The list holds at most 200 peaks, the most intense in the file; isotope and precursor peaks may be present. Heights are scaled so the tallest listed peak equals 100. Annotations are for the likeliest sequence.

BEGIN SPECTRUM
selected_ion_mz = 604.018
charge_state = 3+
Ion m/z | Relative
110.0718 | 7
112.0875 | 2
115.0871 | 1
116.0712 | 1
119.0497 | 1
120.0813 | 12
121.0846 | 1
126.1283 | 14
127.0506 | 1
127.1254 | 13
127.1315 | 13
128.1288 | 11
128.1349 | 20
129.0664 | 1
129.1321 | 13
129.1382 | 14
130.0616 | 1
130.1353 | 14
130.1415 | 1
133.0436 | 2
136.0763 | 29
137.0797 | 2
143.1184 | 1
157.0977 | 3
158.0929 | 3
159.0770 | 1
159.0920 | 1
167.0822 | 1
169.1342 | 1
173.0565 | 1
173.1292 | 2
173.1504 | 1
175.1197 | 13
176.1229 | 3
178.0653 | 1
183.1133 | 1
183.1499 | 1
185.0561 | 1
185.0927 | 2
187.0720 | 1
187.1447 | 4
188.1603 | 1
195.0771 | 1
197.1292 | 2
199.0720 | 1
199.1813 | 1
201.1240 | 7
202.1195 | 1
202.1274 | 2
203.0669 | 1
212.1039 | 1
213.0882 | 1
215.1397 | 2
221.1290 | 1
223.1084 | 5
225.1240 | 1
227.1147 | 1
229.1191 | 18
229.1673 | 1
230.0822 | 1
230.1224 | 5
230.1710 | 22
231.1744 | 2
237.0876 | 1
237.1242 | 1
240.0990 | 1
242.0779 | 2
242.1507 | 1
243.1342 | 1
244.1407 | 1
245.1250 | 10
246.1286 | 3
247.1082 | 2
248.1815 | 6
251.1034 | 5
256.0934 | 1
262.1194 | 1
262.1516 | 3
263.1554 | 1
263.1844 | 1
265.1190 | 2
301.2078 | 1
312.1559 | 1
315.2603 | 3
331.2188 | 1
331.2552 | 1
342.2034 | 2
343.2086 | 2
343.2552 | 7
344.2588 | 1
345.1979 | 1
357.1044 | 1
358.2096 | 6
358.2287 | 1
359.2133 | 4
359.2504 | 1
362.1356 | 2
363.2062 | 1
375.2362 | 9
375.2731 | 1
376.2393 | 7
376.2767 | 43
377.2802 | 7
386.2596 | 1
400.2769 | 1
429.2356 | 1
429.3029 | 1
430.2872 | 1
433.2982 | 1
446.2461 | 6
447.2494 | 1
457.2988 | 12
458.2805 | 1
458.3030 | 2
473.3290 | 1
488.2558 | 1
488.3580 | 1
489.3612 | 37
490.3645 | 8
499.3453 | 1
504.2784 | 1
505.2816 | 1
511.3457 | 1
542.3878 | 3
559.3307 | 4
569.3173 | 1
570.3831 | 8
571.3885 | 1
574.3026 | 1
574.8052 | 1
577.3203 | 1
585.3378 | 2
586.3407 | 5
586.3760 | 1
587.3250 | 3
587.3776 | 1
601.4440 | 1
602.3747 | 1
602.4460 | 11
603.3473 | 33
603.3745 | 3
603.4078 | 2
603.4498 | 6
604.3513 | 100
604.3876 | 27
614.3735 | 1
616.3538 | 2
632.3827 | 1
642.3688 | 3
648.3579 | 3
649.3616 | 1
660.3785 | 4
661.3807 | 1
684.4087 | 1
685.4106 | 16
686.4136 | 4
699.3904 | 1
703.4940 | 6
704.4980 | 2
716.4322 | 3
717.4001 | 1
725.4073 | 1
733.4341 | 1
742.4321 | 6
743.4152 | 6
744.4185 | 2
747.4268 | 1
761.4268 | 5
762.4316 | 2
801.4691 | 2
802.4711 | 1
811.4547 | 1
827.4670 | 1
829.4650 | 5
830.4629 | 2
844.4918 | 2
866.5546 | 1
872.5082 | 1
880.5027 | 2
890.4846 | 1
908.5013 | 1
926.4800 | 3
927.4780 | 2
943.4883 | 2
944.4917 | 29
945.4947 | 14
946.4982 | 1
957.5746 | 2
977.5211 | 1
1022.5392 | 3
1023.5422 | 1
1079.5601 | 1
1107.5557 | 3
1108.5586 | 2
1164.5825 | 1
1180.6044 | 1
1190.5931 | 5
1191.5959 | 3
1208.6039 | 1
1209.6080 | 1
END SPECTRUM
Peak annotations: 376.2767 y1 +K(+229.16), 489.3612 y2 +L, 703.4940 y4 +TL, 866.5546 y5 +Y, 343.2552 b1 +(+229.16)-L, 457.2988 b2 +N, 570.3831 b3 +L, 685.4106 b4 +D, 742.4321 b5 +G, 829.4650 b6 +S, 944.4917 b7 +N(+0.98), 1107.5557 b8 +Y, 1208.6039 b9 +T, 359.2504 y1-NH3, 725.4073 b5-NH3, 811.4547 b6-H2O, 926.4800 b7-H2O, 1190.5931 b9-H2O, 315.2603 a1, 429.3029 a2, 542.3878 a3, 801.4691 a6, 1079.5601 a8, 1180.6044 a9, 173.0565 internal DG, 185.0561 internal SN(+0.98)-H2O, 187.1447 internal TL-CO, 197.1292 internal TL-H2O, 201.1240 internal LD-CO, 203.0669 internal SN(+0.98), 215.1397 internal TL, 229.1191 internal LD, 237.1242 internal YT-CO, 247.1082 internal YT-H2O, 265.1190 internal YT, 136.0763 imm. Y, 230.1710 intact tag, 126.1283 reporter, 127.1254 reporter, 127.1315 reporter, 128.1288 reporter, 128.1349 reporter, 129.1321 reporter, 129.1382 reporter, 130.1353 reporter, 130.1415 reporter, 137.0797 imm. Y 13C, 202.1274 internal LD-CO 13C, 230.1224 internal LD 13C, 231.1744 intact tag 13C, 344.2588 b1 13C, 377.2802 y1 13C, 458.3030 b2 13C, 490.3645 y2 13C, 571.3885 b3 13C, 686.4136 b4 13C, 704.4980 y4 13C, 802.4711 a6 13C, 830.4629 b6 13C, 927.4780 b7-H2O 13C, 945.4947 b7 13C, 946.4982 b7 13C2, 1108.5586 b8 13C, 1191.5959 b9-H2O 13C, 1209.6080 b9 13C
Call: (+229.16)-LNLDGSN(+0.98)YTLLK(+229.16) - secure
PTMs: a TMT 6/10/11-plex tag on the N-terminus, deamidation on N7 and a TMT 6/10/11-plex tag on K12; Backbone bonds with an ion: 11 of 11; From protein: Prolow-density lipoprotein receptor-related protein 1 (Lrp1, Q91ZX7); Organism: Mus musculus; Order not shown by the fragments: none

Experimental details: Origin (species): Mus musculus. Recorded for this sample: strain: C57BL/6J; material: pancreatic islets.